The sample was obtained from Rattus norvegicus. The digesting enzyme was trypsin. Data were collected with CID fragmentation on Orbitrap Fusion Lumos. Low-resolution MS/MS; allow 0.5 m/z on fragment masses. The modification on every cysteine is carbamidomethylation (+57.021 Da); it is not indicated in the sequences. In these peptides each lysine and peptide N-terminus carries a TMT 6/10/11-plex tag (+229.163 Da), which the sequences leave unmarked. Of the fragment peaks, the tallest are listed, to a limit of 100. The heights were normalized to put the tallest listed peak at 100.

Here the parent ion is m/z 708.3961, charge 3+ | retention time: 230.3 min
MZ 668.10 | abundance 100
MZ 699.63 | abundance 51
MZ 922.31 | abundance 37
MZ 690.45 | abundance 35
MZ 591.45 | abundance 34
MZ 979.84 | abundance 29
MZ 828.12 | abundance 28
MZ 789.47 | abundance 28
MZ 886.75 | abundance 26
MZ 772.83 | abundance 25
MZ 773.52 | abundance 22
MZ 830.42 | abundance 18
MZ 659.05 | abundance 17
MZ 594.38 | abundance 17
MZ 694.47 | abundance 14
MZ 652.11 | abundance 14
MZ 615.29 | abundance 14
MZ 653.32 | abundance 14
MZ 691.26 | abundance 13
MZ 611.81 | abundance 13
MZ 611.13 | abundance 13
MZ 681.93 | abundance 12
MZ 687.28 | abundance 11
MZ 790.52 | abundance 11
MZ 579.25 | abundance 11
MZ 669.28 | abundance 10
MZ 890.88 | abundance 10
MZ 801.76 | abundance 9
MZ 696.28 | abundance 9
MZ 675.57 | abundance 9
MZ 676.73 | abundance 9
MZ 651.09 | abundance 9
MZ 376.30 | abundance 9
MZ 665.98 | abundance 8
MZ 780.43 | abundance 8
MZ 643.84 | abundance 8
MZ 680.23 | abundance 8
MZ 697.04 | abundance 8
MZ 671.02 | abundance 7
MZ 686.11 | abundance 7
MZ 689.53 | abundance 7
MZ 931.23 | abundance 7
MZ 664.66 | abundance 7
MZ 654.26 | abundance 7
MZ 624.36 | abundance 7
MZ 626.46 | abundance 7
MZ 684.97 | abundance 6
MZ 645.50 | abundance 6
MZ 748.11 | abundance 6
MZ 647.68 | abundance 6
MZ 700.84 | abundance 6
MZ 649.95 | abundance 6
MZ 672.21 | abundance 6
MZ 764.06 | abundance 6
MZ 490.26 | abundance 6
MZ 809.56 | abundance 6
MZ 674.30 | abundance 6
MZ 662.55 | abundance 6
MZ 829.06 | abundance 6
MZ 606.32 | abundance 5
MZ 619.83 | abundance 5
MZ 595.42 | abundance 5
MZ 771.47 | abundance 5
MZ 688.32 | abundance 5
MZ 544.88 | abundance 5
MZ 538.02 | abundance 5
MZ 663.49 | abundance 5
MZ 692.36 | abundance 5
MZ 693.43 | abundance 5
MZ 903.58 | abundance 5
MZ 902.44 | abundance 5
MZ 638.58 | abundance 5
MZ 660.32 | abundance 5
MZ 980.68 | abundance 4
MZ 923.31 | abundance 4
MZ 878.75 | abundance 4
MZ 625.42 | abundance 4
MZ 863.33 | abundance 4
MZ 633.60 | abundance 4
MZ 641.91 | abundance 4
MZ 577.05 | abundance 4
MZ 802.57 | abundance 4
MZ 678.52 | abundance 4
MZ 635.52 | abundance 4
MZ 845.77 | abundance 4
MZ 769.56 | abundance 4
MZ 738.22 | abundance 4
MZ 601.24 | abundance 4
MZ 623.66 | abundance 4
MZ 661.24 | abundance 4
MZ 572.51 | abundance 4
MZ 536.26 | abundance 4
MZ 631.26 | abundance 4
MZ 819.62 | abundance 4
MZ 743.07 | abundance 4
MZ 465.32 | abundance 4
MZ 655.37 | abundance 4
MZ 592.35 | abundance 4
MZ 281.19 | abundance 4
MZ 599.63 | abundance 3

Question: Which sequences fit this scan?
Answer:
1) NLDKEYLPIGGLADF | 0.99

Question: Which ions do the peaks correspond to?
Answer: 281.19 y2, 579.25 y6, 659.05 b7-H2O²⁺, 668.10 b7²⁺, 772.83 b9²⁺, 789.47 y8, 790.52 y8+i, 801.76 b10²⁺, 830.42 b11²⁺, 886.75 b12²⁺, 890.88 y14²⁺, 902.44 y9, 922.31 b13²⁺, 979.84 b14²⁺

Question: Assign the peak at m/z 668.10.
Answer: Assignment for m/z 668.10: b7²⁺, i.e. the first 7 residues (NLDKEYL), charge 2+.

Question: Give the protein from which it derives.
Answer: Aspartate aminotransferase, mitochondrial (Got2, P00507), residues 91 to 105; the same sequence is also encoded elsewhere (other genes: 1).